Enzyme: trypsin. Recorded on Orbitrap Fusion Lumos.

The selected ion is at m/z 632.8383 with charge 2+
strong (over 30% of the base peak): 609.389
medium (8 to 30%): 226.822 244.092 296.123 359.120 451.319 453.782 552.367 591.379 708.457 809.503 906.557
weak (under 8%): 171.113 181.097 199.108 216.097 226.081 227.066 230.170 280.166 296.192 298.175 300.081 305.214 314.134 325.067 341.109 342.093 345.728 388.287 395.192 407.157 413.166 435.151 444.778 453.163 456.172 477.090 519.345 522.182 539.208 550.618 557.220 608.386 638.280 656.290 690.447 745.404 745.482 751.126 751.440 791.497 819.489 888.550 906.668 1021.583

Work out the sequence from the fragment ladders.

In neutral form, the 2+ precursor at m/z 632.8383 has a mass of 1263.662 Da.

The y ladder begins at 19.018 (water plus a proton) and is read from the C-terminus:
y1 451.319: +432.301 = K(+304.21)
y2 552.367: +101.048 = T
y3 609.389: +57.022 = G
y4 708.457: +99.068 = V
y5 809.503: +101.046 = T
y6 906.557: +97.054 = P
y7 1021.583: +115.026 = D
Mass difference, last y ion to MH+: 243.09 = a mass that would fit D + Q, or E + N, or G + W

b ladder from the N-terminus, baseline proton = 1.007:
b2 244.092: +243.085 = a mass that would fit D + Q, or E + N, or G + W
b3 359.120: +115.028 = D
b4 456.172: +97.052 = P
b5 557.220: +101.048 = T
b6 656.290: +99.070 = V
From the end of the b ladder to the whole peptide (MH+, less water): 590.37 = an unread stretch

From these steps alone: [gap 243.085]DPTVGTK[TMTpro].

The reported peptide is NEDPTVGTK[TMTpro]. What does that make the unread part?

243.085: NE, 243.086 by calculation
Its calculated mass is 1263.663 Da, and the precursor gives 1263.662.

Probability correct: 99%
Peak labels:
451.319: y1
552.367: y2
609.389: y3
708.457: y4
809.503: y5
906.557: y6
453.782: y6^2
1021.583: y7
244.092: b2
359.120: b3
456.172: b4
557.220: b5
656.290: b6
591.379: y3-18
690.447: y4-18
345.728: y4-18^2
791.497: y5-18
888.550: y6-18
444.778: y6-18^2
226.081: b2-18
227.066: b2-17
341.109: b3-18
342.093: b3-17
539.208: b5-18
638.280: b6-18
216.097: a2
171.113: PT-28 internal
181.097: PT-18 internal
199.108: PT internal
280.166: PTV-18 internal
296.123: DPT-18 internal
298.175: PTV internal
314.134: DPT internal
305.214: intact tag